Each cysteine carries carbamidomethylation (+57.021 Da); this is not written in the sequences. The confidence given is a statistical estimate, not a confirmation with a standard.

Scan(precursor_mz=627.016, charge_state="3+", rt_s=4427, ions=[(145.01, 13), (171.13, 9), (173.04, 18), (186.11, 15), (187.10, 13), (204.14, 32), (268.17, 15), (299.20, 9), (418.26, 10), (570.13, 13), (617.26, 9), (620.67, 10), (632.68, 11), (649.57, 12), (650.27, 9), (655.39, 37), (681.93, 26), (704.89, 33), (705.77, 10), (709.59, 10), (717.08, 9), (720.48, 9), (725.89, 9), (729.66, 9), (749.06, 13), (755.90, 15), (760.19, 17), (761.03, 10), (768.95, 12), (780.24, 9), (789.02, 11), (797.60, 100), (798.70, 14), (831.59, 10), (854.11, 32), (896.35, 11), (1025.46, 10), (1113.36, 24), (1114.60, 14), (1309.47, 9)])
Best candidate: ATIGQVGNLEHEIVTIGK [very high]
Mods: none | Formula: C82H139N23O27 | Calculated monoisotopic mass: 1878.0211 Da | Cleavages seen: 9 of 17 | Measured neutral mass: 1878.026 Da | Residues whose order the peaks leave open: A1-T2, G7-L9, H11-I13, V14-I16, G17-K18
Assignments:
mz,ion
204.14,y2
896.35,y8
1025.46,y9
1309.47,y12
655.39,y12²⁺
704.89,y13²⁺
768.95,y14²⁺
797.60,y15²⁺
854.11,y16²⁺
173.04,b2
570.13,b6
681.93,b13²⁺
186.11,y2-H2O
299.20,y3-H2O
268.17,b3-H2O
145.01,a2
418.26,y4 or y11³⁺

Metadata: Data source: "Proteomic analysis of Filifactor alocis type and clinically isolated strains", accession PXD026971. Source species: Filifactor alocis. The study compares the whole proteomes of a Filifactor alocis reference strain and nine clinical oral isolates by label-free quantification, in triplicate cultures per strain. Strains carrying the RTX toxin gene ftxA are compared with strains lacking it. Cleaved with trypsin. Fragmentation by HCD; spectra measured on Orbitrap Fusion. The fragment scans are low resolution (about ±0.5 m/z).